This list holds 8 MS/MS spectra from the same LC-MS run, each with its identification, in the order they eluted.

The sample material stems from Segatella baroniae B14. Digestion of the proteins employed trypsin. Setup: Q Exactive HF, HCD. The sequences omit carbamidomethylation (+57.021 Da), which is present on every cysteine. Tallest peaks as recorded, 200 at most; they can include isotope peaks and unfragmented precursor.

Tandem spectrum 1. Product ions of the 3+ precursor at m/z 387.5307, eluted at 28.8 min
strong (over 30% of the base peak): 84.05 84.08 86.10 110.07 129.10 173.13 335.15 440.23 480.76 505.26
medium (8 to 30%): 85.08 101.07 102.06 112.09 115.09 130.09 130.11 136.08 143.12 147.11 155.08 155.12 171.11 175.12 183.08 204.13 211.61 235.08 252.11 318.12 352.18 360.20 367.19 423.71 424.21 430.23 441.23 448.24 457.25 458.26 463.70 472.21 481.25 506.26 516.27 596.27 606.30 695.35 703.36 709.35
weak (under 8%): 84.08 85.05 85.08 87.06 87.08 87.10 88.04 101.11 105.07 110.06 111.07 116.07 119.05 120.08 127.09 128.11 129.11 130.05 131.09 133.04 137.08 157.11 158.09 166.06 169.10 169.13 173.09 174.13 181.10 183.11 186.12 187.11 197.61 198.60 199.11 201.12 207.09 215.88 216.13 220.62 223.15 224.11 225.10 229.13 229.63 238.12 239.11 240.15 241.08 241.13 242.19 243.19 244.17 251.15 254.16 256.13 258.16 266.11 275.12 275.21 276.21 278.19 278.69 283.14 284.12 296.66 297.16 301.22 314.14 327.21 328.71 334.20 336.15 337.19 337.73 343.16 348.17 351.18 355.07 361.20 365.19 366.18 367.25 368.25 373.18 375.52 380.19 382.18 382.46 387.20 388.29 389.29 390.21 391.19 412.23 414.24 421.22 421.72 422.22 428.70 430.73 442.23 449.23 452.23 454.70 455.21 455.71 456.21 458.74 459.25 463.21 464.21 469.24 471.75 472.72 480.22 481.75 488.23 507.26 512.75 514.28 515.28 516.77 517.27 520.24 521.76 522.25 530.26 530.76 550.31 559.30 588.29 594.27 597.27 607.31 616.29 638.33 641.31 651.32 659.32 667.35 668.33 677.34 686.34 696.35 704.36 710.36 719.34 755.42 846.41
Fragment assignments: y1 +K = 147.11; y2 +G = 204.13; y3 +Y = 367.19; y5 +DN = 596.27; y6 +I = 709.35; y7 +H = 846.41; y7^2+ = 423.71; y9^2+ +VN = 530.26; b2 +TV = 201.12; b4 +NH = 452.23; y1-H2O = 129.10; y1-NH3 = 130.09; y2-H2O = 186.12; y2-NH3 = 187.11; y8-NH3^2+ = 472.21; y9-NH3^2+ = 521.76; b2-H2O = 183.11; b3-H2O = 297.16; a2 = 173.13; internal-IDN = 343.16; internal-VNH = 351.18; internal-NHI = 365.19; internal-NHID = 480.22; K-NH3 immonium = 84.08; L/I immonium = 86.10; N immonium = 87.06; D immonium = 88.04; K immonium = 101.11; H immonium = 110.07; Y immonium = 136.08; K-NH3 immonium iso1 = 85.08; L/I immonium iso1 = 87.10; H immonium iso1 = 111.07; y1-NH3 iso1 = 131.09; Y immonium iso1 = 137.08; a2 iso1 = 174.13; y7^2+ iso1 = 424.21; y9-NH3^2+ iso1 = 522.25; y9^2+ iso1 = 530.76; y5 iso1 = 597.27; y6 iso1 = 710.36
Matches:
#1 TVNHIDNYGK, 90%
Precursor error: +7.0 ppm
Protein match: Putative immunoreactive 84kD antigen PG93 (PBR_0077, D8DXP4)
Stretches of unproven order: D6-N7

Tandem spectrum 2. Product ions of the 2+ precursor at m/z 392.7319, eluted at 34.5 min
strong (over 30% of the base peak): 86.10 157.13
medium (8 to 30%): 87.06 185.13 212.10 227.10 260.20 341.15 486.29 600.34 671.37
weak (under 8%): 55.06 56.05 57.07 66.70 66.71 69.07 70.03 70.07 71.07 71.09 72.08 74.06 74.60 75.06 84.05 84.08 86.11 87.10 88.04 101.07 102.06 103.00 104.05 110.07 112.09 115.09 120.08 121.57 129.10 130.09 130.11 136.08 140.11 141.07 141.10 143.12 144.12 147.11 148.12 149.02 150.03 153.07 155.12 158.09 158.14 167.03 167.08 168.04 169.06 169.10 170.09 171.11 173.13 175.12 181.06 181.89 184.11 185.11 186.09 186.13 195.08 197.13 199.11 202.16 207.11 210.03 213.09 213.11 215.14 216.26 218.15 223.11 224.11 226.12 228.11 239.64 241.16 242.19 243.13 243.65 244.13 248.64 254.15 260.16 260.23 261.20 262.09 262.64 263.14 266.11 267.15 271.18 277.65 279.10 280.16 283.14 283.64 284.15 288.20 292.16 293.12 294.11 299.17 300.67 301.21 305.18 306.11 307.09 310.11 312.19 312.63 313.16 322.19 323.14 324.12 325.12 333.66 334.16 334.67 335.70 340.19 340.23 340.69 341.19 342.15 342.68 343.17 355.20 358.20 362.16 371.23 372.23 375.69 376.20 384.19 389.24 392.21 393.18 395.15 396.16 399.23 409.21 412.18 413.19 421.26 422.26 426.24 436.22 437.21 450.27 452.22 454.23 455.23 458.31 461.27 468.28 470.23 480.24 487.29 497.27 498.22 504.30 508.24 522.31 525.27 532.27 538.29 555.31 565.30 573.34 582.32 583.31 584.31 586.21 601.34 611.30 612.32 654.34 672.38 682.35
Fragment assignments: y1 +K = 147.11; y2 +I = 260.20; y3 +E = 389.24; y4 +P = 486.29; y4^2+ = 243.65; y5 +N = 600.34; y5^2+ = 300.67; y6 +A = 671.37; b2 +LA = 185.13; b3 +N = 299.17; b5 +PE = 525.27; y1-H2O = 129.10; y1-NH3 = 130.09; y2-H2O = 242.19; y3-H2O = 371.23; y4-H2O = 468.28; y5-H2O = 582.32; y5-NH3 = 583.31; y6-NH3 = 654.34; b5-NH3 = 508.24; a2 = 157.13; a3 = 271.18; a5 = 497.27; internal-AN-CO = 158.09; internal-NP-CO = 184.11; internal-AN = 186.09; internal-PE-CO = 199.11; internal-NP = 212.10; internal-EI-CO = 215.14; internal-PE = 227.10; internal-EI = 243.13; internal-ANP = 283.14; internal-NPE-H2O = 323.14; internal-PEI = 340.19; internal-NPE = 341.15; internal-ANPE = 412.18; internal-NPEI = 454.23; P immonium = 70.07; E-H2O immonium = 84.05; K-NH3 immonium = 84.08; L/I immonium = 86.10; N immonium = 87.06; E immonium = 102.06; P immonium iso1 = 71.07; L/I immonium iso1 = 87.10; y1-H2O iso1 = 130.11; y1 iso1 = 148.12; a2 iso1 = 158.14; b2 iso1 = 186.13; internal-NP iso1 = 213.11; internal-PE iso1 = 228.11; y2 iso1 = 261.20; internal-NPE iso1 = 342.15; y3-H2O iso1 = 372.23; internal-ANPE iso1 = 413.19; internal-NPEI iso1 = 455.23; y4 iso1 = 487.29; y5-NH3 iso1 = 584.31; y5 iso1 = 601.34; y6 iso1 = 672.38
Matches:
#1 LANPEIK, 99%
Precursor error: +0.2 ppm
Protein match: TonB-dependent receptor, plug (PBR_0181, D8DZX4)
Stretches of unproven order: none

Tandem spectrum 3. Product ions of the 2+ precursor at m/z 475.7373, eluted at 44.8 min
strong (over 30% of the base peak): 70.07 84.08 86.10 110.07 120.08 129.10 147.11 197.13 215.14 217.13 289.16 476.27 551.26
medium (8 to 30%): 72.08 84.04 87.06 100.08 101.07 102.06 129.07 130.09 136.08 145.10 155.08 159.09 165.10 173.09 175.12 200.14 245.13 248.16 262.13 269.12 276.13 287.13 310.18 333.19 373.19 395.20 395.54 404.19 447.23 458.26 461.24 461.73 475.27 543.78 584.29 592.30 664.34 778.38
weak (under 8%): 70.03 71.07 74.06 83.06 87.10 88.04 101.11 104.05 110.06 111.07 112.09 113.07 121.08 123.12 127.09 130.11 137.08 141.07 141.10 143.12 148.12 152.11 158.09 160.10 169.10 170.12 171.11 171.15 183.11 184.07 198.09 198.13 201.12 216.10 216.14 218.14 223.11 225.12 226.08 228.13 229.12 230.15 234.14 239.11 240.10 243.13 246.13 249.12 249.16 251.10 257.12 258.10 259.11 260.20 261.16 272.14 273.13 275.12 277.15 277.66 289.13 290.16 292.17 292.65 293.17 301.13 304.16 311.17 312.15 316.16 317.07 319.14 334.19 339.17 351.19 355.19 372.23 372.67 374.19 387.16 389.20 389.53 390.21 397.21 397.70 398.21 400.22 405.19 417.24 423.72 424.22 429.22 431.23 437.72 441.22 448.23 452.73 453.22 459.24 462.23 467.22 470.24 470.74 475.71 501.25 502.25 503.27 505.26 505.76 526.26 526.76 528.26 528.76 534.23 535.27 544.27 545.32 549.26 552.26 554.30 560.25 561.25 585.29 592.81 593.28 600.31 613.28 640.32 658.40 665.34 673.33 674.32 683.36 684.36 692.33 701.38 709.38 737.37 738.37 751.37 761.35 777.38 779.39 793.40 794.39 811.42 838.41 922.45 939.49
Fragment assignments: y1 +R = 175.12; y2 +N = 289.16; y3 +D = 404.19; y4 +F = 551.26; y4^2+ = 276.13; y5 +L = 664.34; y6 +N = 778.38; b2 +AT = 173.09; b3 +N = 287.13; b4 +L = 400.22; y1-NH3 = 158.09; y2-NH3 = 272.14; y3-NH3 = 387.16; y4-NH3 = 534.23; y6-NH3 = 761.35; b2-H2O = 155.08; b3-H2O = 269.12; a2 = 145.10; a4 = 372.23; parent-NH3^2+ = 467.22; T immonium = 74.06; L/I immonium = 86.10; N immonium = 87.06; D immonium = 88.04; R-NH3 immonium = 112.09; F immonium = 120.08; L/I immonium iso1 = 87.10; F immonium iso1 = 121.08; y2 iso1 = 290.16; y3 iso1 = 405.19; y4 iso1 = 552.26; y5 iso1 = 665.34; y6 iso1 = 779.39
Matches:
#1 ATNLFDNR, 99%
Precursor error: -1.8 ppm
Protein match: Methionine gamma-lyase (L-methioninase) (PBR_0759, D8DY28)
Stretches of unproven order: A1-T2
Probable second peptide in the scan: ELPFQQVHHYK, 3+, precursor 475.91. Ions: y1 = 147.11; b2 = 243.13; y2 = 310.18; y3 = 447.23; y4 = 584.29; y5 = 683.36; y6 = 811.42

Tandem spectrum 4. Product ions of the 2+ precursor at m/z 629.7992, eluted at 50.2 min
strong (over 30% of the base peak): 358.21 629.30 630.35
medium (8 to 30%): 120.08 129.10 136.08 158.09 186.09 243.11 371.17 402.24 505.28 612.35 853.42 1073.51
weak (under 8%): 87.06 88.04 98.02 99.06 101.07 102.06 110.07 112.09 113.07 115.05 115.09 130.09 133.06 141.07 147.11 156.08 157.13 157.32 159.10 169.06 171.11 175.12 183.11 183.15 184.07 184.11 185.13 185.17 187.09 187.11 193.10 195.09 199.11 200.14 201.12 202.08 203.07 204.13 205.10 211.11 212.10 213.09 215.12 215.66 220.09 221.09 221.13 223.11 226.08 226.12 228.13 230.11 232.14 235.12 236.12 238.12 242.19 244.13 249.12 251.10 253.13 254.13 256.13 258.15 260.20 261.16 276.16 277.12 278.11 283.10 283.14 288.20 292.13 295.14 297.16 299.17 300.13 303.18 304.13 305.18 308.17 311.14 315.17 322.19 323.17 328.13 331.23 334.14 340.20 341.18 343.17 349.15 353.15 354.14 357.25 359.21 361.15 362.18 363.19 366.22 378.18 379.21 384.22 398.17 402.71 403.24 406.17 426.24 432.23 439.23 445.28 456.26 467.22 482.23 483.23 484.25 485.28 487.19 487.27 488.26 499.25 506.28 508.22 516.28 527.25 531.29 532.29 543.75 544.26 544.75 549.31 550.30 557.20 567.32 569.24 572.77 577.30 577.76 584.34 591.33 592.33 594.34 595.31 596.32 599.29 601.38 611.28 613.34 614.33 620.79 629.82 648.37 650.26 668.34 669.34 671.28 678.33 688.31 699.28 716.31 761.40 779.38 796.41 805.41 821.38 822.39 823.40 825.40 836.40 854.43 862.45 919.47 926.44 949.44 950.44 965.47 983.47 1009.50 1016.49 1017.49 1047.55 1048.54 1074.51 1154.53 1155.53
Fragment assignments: y1 +K = 147.11; y2 +N = 261.16; y3 +P = 358.21; y4 +F = 505.28; y5 +Y = 668.34; y6 +Q = 796.41; y7 +G = 853.42; y8 +Y = 1016.49; y9 +G = 1073.51; y10^2+ +A = 572.77; b2 +NA = 186.09; b3 +G = 243.11; b4 +Y = 406.17; y1-H2O = 129.10; y1-NH3 = 130.09; y2-NH3 = 244.13; y3-H2O = 340.20; y3-NH3 = 341.18; y4-H2O = 487.27; y4-NH3 = 488.26; y6-NH3 = 779.38; y7-NH3 = 836.40; b2-NH3 = 169.06; b3-NH3 = 226.08; a1 = 87.06; a2 = 158.09; a3 = 215.12; a4 = 378.18; parent-H2O^2+ = 620.79; internal-PN-CO = 184.11; internal-PN = 212.10; internal-GYG = 278.11; internal-YF-CO = 283.14; internal-QY = 292.13; internal-YF = 311.14; internal-YGQ = 349.15; Q immonium = 101.07; F immonium = 120.08; Y immonium = 136.08; a2 iso1 = 159.10; b2 iso1 = 187.09; y3 iso1 = 359.21; y4 iso1 = 506.28; y5 iso1 = 669.34; y7 iso1 = 854.43; y8 iso1 = 1017.49; y9 iso1 = 1074.51
Matches:
#1 NAGYGQYFPNK, 90%
Precursor error: +4.8 ppm
Protein match: Glutamine cyclotransferase-related protein (PBR_0553, D8DZT8)
Stretches of unproven order: none

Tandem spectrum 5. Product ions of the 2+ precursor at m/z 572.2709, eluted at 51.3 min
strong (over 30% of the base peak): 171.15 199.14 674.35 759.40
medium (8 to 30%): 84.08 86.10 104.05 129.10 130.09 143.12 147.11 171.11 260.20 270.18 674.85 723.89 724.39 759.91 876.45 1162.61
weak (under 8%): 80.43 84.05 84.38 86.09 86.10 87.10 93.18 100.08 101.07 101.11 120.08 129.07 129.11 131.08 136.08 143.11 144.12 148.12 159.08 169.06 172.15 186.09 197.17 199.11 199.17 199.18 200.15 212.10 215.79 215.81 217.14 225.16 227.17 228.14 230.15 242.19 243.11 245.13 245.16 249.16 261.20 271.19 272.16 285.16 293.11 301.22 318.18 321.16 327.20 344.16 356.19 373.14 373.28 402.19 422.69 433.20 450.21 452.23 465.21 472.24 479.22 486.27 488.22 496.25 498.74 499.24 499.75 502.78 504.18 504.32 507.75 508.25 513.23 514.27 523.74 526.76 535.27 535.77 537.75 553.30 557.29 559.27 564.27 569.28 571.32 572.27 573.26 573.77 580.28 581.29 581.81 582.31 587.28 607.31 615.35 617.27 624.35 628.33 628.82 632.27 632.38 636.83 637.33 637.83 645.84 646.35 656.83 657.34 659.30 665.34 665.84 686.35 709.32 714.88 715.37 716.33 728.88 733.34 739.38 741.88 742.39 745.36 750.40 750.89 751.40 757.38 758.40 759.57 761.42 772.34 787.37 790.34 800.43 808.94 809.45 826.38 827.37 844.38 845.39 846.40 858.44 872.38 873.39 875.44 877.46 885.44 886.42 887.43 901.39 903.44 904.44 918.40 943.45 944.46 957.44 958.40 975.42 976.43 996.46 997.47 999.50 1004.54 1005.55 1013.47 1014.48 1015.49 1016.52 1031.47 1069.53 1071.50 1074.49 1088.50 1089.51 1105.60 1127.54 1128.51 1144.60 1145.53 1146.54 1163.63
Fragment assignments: y1 +K = 147.11; y3 +NG = 318.18; y4 +D = 433.20; y5 +F = 580.28; y6 +E = 709.32; y7 +Y = 872.38; b2 +TG = 159.08; b3 +L = 272.16; b5 +YE = 564.27; y1-H2O = 129.10; y1-NH3 = 130.09; y9-NH3^2+ = 513.23; a2 = 131.08; parent^2+ = 572.27; E-H2O immonium = 84.05; K-NH3 immonium = 84.08; L/I immonium = 86.10; K immonium = 101.11; F immonium = 120.08; Y immonium = 136.08; L/I immonium iso1 = 87.10; y1 iso1 = 148.12; y7 iso1 = 873.39
Matches:
#1 TGLYEFDNGK, 90%
Precursor error: +2.5 ppm
Protein match: Putative immunoreactive 84kD antigen PG93 (PBR_0077, D8DXP4)
Stretches of unproven order: T1-G2, N8-G9
Probable second peptide in the scan: VVAVGQGTKDEQMILK, 3+, precursor 572.65. Ions: b2 = 199.14; y2 = 260.20; b3 = 270.18; y3 = 373.28; y4 = 504.32; y5 = 632.38; y6 = 761.42; y7 = 876.45; y8 = 1004.54; y9 = 1105.60; y10 = 1162.61

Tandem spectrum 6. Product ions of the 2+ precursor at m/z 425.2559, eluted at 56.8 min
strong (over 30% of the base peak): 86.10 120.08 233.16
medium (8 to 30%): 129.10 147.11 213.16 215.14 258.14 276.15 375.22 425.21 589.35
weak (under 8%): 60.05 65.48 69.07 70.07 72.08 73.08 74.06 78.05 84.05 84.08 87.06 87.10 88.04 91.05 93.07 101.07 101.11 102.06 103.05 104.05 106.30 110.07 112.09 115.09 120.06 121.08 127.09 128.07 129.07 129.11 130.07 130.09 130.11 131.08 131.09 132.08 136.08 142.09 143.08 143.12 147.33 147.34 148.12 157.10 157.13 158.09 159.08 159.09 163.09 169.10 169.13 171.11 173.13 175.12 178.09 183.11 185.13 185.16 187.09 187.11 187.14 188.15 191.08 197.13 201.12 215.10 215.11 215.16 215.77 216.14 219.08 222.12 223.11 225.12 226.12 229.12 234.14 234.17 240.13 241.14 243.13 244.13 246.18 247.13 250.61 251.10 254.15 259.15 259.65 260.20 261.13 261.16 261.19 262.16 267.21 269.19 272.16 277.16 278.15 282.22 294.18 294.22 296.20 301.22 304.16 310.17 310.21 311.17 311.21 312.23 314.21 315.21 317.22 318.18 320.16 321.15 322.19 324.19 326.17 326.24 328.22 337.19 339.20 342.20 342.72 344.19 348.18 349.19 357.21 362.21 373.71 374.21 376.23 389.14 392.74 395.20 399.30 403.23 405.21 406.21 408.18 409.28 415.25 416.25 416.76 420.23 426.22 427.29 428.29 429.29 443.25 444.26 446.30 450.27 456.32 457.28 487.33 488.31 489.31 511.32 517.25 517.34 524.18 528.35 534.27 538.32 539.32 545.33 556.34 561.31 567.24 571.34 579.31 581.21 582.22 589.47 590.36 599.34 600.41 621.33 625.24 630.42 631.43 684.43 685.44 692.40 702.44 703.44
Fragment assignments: y1 +K = 147.11; y2 +E = 276.15; y3 +V = 375.22; y4 +L = 488.31; y5 +T = 589.35; y6 +L = 702.44; b2 +FL = 261.16; b3 +T = 362.21; y1-H2O = 129.10; y1-NH3 = 130.09; y2-H2O = 258.14; y3-H2O = 357.21; y5-H2O = 571.34; y6-H2O = 684.43; y6-H2O^2+ = 342.72; b3-H2O = 344.19; b4-H2O = 457.28; a2 = 233.16; parent-H2O^2+ = 416.25; internal-LV-CO = 185.16; internal-LT-CO = 187.14; internal-LT-H2O = 197.13; internal-VE-CO = 201.12; internal-LV = 213.16; internal-LT = 215.14; internal-VE = 229.12; internal-TLV-H2O = 296.20; internal-LTL-H2O = 310.21; internal-TLV = 314.21; internal-LVE-H2O = 324.19; internal-LTL = 328.22; internal-LVE = 342.20; internal-LTLV = 427.29; internal-TLVE = 443.25; V immonium = 72.08; T immonium = 74.06; E-H2O immonium = 84.05; K-NH3 immonium = 84.08; L/I immonium = 86.10; K immonium = 101.11; E immonium = 102.06; F immonium = 120.08; V immonium iso1 = 73.08; L/I immonium iso1 = 87.10; F immonium iso1 = 121.08; y1-NH3 iso1 = 131.09; y1 iso1 = 148.12; internal-LT-CO iso1 = 188.15; internal-LT iso1 = 216.14; a2 iso1 = 234.17; y2-H2O iso1 = 259.15; b2 iso1 = 262.16; y2 iso1 = 277.16; internal-LTL-H2O iso1 = 311.21; internal-TLV iso1 = 315.21; y3 iso1 = 376.23; parent-H2O^2+ iso1 = 416.76; internal-LTLV iso1 = 428.29; internal-TLVE iso1 = 444.26; y4 iso1 = 489.31; y5 iso1 = 590.36; y6-H2O iso1 = 685.44; y6 iso1 = 703.44
Matches:
#1 FLTLVEK, 99%
Precursor error: -4.1 ppm
Protein match: Glycosyl hydrolase, family 25 (PBR_1321, D8DWR5)
Stretches of unproven order: none

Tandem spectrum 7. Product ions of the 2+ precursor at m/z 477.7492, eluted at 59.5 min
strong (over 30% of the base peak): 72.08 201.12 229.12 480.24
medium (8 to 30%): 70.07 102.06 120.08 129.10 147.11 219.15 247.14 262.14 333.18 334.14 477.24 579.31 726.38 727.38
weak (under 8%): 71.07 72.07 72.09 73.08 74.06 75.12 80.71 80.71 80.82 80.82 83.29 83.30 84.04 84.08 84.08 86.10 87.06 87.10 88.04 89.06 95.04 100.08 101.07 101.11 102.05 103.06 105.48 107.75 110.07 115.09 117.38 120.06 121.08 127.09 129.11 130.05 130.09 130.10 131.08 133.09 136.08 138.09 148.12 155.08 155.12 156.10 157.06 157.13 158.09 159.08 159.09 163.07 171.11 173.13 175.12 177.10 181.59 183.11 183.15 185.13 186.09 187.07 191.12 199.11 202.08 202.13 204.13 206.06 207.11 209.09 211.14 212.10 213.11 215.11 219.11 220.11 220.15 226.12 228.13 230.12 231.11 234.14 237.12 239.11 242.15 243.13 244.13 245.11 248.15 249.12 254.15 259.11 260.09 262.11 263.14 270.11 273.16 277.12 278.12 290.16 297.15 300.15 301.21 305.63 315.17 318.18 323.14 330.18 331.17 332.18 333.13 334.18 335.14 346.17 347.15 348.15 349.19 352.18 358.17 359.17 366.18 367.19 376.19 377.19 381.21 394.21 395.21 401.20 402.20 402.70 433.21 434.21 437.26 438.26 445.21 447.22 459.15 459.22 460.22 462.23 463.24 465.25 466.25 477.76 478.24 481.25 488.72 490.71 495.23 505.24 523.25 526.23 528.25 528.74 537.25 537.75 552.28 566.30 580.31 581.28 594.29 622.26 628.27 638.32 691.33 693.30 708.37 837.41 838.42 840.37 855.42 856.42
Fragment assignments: y1 +K = 147.11; y2 +D = 262.14; y3 +A = 333.18; y4 +F = 480.24; y5 +V = 579.31; y5^2+ = 290.16; y6 +F = 726.38; y7 +E = 855.42; b2 +VE = 229.12; b3 +F = 376.19; y1-H2O = 129.10; y1-NH3 = 130.09; y2-H2O = 244.13; y2-NH3 = 245.11; y3-H2O = 315.17; y4-H2O = 462.23; y6-H2O = 708.37; y7-H2O = 837.41; b3-H2O = 358.17; a2 = 201.12; internal-AD-CO = 159.08; internal-AD = 187.07; internal-FA-CO = 191.12; internal-FA = 219.11; internal-FV-CO = 219.15; internal-FV = 247.14; internal-EF-CO = 249.12; internal-EF-H2O = 259.11; internal-EF = 277.12; internal-VFA = 318.18; internal-FAD = 334.14; internal-FVF = 394.21; internal-VFAD = 433.21; internal-FVFA = 465.25; internal-EFVF = 523.25; V immonium = 72.08; E-H2O immonium = 84.04; K-NH3 immonium = 84.08; D immonium = 88.04; K immonium = 101.11; E immonium = 102.06; F immonium = 120.08; V immonium iso1 = 73.08; E immonium iso1 = 103.06; F immonium iso1 = 121.08; y1 iso1 = 148.12; a2 iso1 = 202.13; internal-FA iso1 = 220.11; internal-FV-CO iso1 = 220.15; b2 iso1 = 230.12; internal-FV iso1 = 248.15; y2 iso1 = 263.14; internal-EF iso1 = 278.12; y3 iso1 = 334.18; internal-FAD iso1 = 335.14; b3 iso1 = 377.19; internal-FVF iso1 = 395.21; internal-VFAD iso1 = 434.21; y4-H2O iso1 = 463.24; internal-FVFA iso1 = 466.25; y4 iso1 = 481.25; y6 iso1 = 727.38; y7-H2O iso1 = 838.42; y7 iso1 = 856.42
Matches:
#1 VEFVFADK, 99%
Precursor error: -2.1 ppm
Protein match: Putative lipoprotein (PBR_0861, D8E0N4)
Stretches of unproven order: none

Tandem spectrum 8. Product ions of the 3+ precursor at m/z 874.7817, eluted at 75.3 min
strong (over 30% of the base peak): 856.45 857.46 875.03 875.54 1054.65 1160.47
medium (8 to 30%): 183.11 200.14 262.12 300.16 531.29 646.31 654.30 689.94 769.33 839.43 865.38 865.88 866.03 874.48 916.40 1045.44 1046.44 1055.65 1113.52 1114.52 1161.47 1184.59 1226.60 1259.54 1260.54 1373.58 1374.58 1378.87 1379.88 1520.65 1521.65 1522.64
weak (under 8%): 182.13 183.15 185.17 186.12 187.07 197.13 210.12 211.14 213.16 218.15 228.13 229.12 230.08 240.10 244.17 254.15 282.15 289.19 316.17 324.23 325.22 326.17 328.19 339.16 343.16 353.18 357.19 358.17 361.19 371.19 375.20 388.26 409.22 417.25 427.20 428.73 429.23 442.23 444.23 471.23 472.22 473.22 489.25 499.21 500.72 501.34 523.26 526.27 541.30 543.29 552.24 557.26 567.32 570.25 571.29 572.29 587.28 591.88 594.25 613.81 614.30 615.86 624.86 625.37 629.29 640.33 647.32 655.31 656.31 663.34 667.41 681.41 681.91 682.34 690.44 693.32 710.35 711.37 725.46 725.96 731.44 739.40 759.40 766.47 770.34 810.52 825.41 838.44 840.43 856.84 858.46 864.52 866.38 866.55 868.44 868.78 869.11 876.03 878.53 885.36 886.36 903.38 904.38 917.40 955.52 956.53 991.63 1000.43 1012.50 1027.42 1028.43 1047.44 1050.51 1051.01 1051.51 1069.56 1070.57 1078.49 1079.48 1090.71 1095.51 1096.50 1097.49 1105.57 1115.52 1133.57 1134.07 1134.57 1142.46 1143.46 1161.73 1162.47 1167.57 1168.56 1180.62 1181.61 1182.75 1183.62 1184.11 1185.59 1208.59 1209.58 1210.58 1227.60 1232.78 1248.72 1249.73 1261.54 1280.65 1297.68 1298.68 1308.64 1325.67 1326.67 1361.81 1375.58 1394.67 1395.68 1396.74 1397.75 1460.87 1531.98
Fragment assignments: y4 = 417.25; y5 +N = 531.29; y6 +D = 646.31; y7 +I = 759.40; y8 +P = 856.45; y8^2+ = 428.73; y9 +V = 955.52; y10 +N = 1069.56; y11 +D = 1184.59; y12 +I = 1297.68; y13 +V = 1396.74; b7 = 587.28; b10 +SND = 903.38; b11 +P = 1000.43; b12 +L = 1113.52; b13 +I = 1226.60; b14 +V = 1325.67; y6-NH3 = 629.29; y8-H2O = 838.44; y8-NH3 = 839.43; y11-NH3 = 1167.57; y12-NH3 = 1280.65; y12-H2O^2+ = 640.33; b6-NH3 = 499.21; b7-NH3 = 570.25; b10-NH3 = 886.36; b12-H2O = 1095.51; b12-NH3 = 1096.50; b13-H2O = 1208.59; b13-NH3 = 1209.58; b14-NH3 = 1308.64; parent-H2O^3+ = 868.78; internal-PLI = 324.23; internal-DPL = 326.17; internal-VID = 328.19; internal-IDN = 343.16; internal-VIDN = 442.23; y8^2+ iso1 = 429.23; y6 iso1 = 647.32; y8-NH3 iso1 = 840.43; y8 iso1 = 857.46; y8 iso2 = 858.46; parent-H2O^3+ iso1 = 869.11; b10 iso1 = 904.38; y9 iso1 = 956.53; y10 iso1 = 1070.57; b12-NH3 iso1 = 1097.49; b12 iso1 = 1114.52; b12 iso2 = 1115.52; y11-NH3 iso1 = 1168.56; y11 iso1 = 1185.59; b13-NH3 iso1 = 1210.58; b13 iso1 = 1227.60; y12 iso1 = 1298.68; b14 iso1 = 1326.67; y13 iso1 = 1397.75
Matches:
#1 GGSSLNASNDPLIVIDNVPIDNNGVK, 90%
Precursor error: -2.4 ppm
Protein match: Outer membrane protein (PBR_0332, D8DXY3)
Stretches of unproven order: G1-A7, S8-D10, N23-K26
Probable second peptide in the scan: EGIAPVKPILTELVAAK, 2+, precursor 875.03. Ions: b2 = 187.07; y2 = 218.15; y3 = 289.19; b3 = 300.16; b4 = 371.19; y4 = 388.26; y5 = 501.34; b6 = 567.32; y10 = 1054.65; y11 = 1182.75; b12 = 1248.72; b13 = 1361.81; y13 = 1378.87; b14 = 1460.87